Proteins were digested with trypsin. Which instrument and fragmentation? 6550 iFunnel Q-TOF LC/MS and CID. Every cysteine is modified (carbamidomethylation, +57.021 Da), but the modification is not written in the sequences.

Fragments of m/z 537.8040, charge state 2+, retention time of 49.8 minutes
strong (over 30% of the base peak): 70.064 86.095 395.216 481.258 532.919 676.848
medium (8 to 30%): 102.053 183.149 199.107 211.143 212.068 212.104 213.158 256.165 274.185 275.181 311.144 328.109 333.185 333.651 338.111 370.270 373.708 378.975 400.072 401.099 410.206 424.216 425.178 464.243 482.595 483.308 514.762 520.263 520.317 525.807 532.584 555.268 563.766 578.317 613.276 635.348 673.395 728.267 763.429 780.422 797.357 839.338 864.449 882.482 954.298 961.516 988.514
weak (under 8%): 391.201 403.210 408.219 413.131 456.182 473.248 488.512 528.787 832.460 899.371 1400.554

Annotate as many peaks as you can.
| m/z | ion |
|---|---|
| 70.064 | imm P |
| 86.095 | imm L/I |
| 183.149 | a2 |
| 211.143 | b2 |
| 274.185 | y2 |
| 424.216 | y7-NH3++ |
| 481.258 | y8++ |
| 520.317 | y4 |
| 528.787 | parent-H2O++ |
| 555.268 | b5 |
| 635.348 | y5 |
| 864.449 | y7 |
| 882.482 | b8-H2O |
| 961.516 | y8 |

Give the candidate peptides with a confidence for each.
1. IPTQDFVVR, probability 98%

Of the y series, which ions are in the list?
y2, y4, y5, y7 and y8.